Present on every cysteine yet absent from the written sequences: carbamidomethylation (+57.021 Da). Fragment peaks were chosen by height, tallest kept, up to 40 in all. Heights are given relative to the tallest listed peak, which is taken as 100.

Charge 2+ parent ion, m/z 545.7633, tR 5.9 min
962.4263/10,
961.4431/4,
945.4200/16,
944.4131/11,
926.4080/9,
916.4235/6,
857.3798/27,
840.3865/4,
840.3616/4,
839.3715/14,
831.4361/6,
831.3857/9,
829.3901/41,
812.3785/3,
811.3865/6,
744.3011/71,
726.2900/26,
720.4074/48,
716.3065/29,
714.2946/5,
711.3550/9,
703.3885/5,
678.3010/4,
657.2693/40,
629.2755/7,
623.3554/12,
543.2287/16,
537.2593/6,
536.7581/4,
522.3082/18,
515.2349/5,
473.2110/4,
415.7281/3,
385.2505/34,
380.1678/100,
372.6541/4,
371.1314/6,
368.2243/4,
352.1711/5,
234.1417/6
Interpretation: unidentified
Precursor neutral mass: 1089.512 Da

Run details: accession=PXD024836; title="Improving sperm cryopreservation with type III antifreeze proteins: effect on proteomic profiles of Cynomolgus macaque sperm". The study asks how antifreeze protein III (AFP III) protects cynomolgus macaque sperm during cryopreservation. Sperm proteomes of three groups were compared: fresh sperm, sperm frozen-thawed without AFP III, and sperm frozen-thawed with 0.1 µg/ml AFP III. Sample details: organism: Macaca fascicularis; material: sperm. Digestion enzyme: trypsin. MS instrument: timsTOF Pro.